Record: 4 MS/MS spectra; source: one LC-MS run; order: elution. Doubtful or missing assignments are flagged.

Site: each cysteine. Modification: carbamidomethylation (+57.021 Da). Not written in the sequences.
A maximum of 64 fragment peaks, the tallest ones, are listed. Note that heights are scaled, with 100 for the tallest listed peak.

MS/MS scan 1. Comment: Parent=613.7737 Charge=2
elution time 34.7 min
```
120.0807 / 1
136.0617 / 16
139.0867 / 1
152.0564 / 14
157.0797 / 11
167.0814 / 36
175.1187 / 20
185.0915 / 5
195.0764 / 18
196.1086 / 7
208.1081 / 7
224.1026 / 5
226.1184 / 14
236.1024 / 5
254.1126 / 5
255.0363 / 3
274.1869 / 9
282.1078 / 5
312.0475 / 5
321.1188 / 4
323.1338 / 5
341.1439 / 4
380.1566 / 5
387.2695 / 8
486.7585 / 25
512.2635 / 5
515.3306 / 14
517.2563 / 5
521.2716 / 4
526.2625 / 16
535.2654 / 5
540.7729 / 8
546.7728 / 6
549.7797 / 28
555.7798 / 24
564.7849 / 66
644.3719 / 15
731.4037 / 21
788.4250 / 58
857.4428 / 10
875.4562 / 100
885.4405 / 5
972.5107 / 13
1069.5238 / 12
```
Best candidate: SS[Phospho]PSGSEQLVR [0.95]
Elemental formula: C46H80N15O22P; Share of listed intensity explained: 64%
Marked peaks:
```
120.0807 / 1 (none)
136.0617 / 16 (none)
139.0867 / 1 (none)
152.0564 / 14 (none)
157.0797 / 11 (none)
167.0814 / 36 (int PS-H2O)
175.1187 / 20 (y1)
185.0915 / 5 (int PS)
195.0764 / 18 (none)
196.1086 / 7 (none)
208.1081 / 7 (none)
224.1026 / 5 (none)
226.1184 / 14 (none)
236.1024 / 5 (none)
254.1126 / 5 (b3-H3PO4)
255.0363 / 3 (b2)
274.1869 / 9 (y2)
282.1078 / 5 (none)
312.0475 / 5 (none)
321.1188 / 4 (none)
323.1338 / 5 (none)
341.1439 / 4 (b4-H3PO4)
380.1566 / 5 (none)
387.2695 / 8 (y3)
486.7585 / 25 (y9 2+)
512.2635 / 5 (none)
515.3306 / 14 (y4)
517.2563 / 5 (none)
521.2716 / 4 (y10-H3PO4 2+)
526.2625 / 16 (none)
535.2654 / 5 (none)
540.7729 / 8 (none)
546.7728 / 6 (none)
549.7797 / 28 (none)
555.7798 / 24 (none)
564.7849 / 66 (prec-H3PO4 2+)
644.3719 / 15 (y5)
731.4037 / 21 (y6)
788.4250 / 58 (y7)
857.4428 / 10 (y8-H2O)
875.4562 / 100 (y8)
885.4405 / 5 (none)
972.5107 / 13 (y9)
1069.5238 / 12 (none)
```

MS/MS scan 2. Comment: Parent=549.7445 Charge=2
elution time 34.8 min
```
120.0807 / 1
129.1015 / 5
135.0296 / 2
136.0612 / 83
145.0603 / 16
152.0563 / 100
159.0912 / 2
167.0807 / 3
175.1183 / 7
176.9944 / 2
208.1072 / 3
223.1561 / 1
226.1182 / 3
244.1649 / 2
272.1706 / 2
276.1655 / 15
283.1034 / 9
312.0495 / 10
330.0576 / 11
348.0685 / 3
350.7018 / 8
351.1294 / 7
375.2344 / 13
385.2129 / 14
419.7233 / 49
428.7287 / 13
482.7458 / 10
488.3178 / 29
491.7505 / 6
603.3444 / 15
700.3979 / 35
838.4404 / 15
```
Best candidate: SGSS[Phospho]PDLVTR [0.98]
Elemental formula: C41H72N13O20P; Share of listed intensity explained: 33%
Marked peaks:
```
120.0807 / 1 (none)
129.1015 / 5 (none)
135.0296 / 2 (none)
136.0612 / 83 (none)
145.0603 / 16 (b2)
152.0563 / 100 (none)
159.0912 / 2 (none)
167.0807 / 3 (none)
175.1183 / 7 (y1)
176.9944 / 2 (none)
208.1072 / 3 (none)
223.1561 / 1 (none)
226.1182 / 3 (none)
244.1649 / 2 (none)
272.1706 / 2 (none)
276.1655 / 15 (y2)
283.1034 / 9 (none)
312.0495 / 10 (none)
330.0576 / 11 (none)
348.0685 / 3 (none)
350.7018 / 8 (y6 2+)
351.1294 / 7 (none)
375.2344 / 13 (y3)
385.2129 / 14 (y7-H3PO4 2+)
419.7233 / 49 (none)
428.7287 / 13 (y8-H3PO4 2+)
482.7458 / 10 (none)
488.3178 / 29 (y4)
491.7505 / 6 (none)
603.3444 / 15 (y5)
700.3979 / 35 (y6)
838.4404 / 15 (none)
```

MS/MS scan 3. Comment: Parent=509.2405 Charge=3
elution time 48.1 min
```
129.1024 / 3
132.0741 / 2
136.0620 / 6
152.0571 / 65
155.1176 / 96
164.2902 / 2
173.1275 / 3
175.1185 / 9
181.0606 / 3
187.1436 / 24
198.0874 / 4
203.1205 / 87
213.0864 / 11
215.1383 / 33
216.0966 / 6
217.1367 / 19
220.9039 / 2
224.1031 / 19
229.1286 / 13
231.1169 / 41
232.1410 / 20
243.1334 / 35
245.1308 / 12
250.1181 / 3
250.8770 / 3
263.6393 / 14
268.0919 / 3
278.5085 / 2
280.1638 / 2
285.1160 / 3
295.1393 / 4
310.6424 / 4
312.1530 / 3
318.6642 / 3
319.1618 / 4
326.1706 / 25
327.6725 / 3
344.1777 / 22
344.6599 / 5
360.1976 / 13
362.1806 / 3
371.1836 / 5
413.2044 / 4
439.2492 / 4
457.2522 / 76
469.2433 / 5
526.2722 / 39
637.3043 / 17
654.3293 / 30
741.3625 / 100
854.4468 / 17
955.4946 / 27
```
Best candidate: VMLETLSQS[Phospho]PQGR [0.99]
Elemental formula: C60H105N18O24PS; Share of listed intensity explained: 66%
Marked peaks:
```
129.1024 / 3 (none)
132.0741 / 2 (none)
136.0620 / 6 (none)
152.0571 / 65 (none)
155.1176 / 96 (none)
164.2902 / 2 (none)
173.1275 / 3 (none)
175.1185 / 9 (y1)
181.0606 / 3 (none)
187.1436 / 24 (int TL-CO)
198.0874 / 4 (int SQ-H2O)
203.1205 / 87 (a2)
213.0864 / 11 (none)
215.1383 / 33 (int TL)
216.0966 / 6 (int SQ)
217.1367 / 19 (int ML-CO)
220.9039 / 2 (none)
224.1031 / 19 (none)
229.1286 / 13 (y4 2+)
231.1169 / 41 (b2)
232.1410 / 20 (y2)
243.1334 / 35 (int LE)
245.1308 / 12 (int ML)
250.1181 / 3 (none)
250.8770 / 3 (none)
263.6393 / 14 (y5-H3PO4 2+)
268.0919 / 3 (none)
278.5085 / 2 (none)
280.1638 / 2 (none)
285.1160 / 3 (none)
295.1393 / 4 (none)
310.6424 / 4 (none)
312.1530 / 3 (none)
318.6642 / 3 (none)
319.1618 / 4 (none)
326.1706 / 25 (none)
327.6725 / 3 (y6-H3PO4 2+)
344.1777 / 22 (none)
344.6599 / 5 (none)
360.1976 / 13 (y3)
362.1806 / 3 (none)
371.1836 / 5 (y7-H3PO4 2+)
413.2044 / 4 (none)
439.2492 / 4 (none)
457.2522 / 76 (y4)
469.2433 / 5 (none)
526.2722 / 39 (y5-H3PO4)
637.3043 / 17 (none)
654.3293 / 30 (y6-H3PO4)
741.3625 / 100 (y7-H3PO4)
854.4468 / 17 (y8-H3PO4)
955.4946 / 27 (y9-H3PO4)
```

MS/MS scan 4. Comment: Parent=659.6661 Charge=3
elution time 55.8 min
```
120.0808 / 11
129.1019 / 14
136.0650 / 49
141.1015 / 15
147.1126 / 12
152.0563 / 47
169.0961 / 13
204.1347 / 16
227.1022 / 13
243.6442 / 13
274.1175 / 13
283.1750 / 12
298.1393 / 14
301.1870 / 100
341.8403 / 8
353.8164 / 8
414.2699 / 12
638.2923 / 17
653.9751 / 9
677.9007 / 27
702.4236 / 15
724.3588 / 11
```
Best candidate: APEASS[Phospho]PPASPLQHLLPGK [0.65]; APEASSPPAS[Phospho]PLQHLLPGK [0.10]; APEAS[Phospho]SPPASPLQHLLPGK [0.10]
Marked peaks for the leading candidate:
```
120.0808 / 11 (none)
129.1019 / 14 (y1-H2O)
136.0650 / 49 (none)
141.1015 / 15 (a2)
147.1126 / 12 (y1)
152.0563 / 47 (none)
169.0961 / 13 (b2)
204.1347 / 16 (y2)
227.1022 / 13 (int PE)
243.6442 / 13 (none)
274.1175 / 13 (none)
283.1750 / 12 (y3-H2O)
298.1393 / 14 (b3)
301.1870 / 100 (y3)
341.8403 / 8 (none)
353.8164 / 8 (none)
414.2699 / 12 (y4)
638.2923 / 17 (none)
653.9751 / 9 (none)
677.9007 / 27 (y13 2+)
702.4236 / 15 (none)
724.3588 / 11 (none)
```

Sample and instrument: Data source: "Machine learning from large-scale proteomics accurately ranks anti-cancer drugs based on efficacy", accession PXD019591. The sample originates from Homo sapiens. Proteomic and phosphoproteomic profiling of a panel of AML, esophageal and hepatocellular carcinoma cell lines, each grown in three independent cultures, to train a machine learning model that ranks anti-cancer drugs by efficacy. Runs are basal profiles without drug treatment. The sample: material: cancer cell line. Peptides were produced with trypsin as the protease. Acquired on Q Exactive Plus.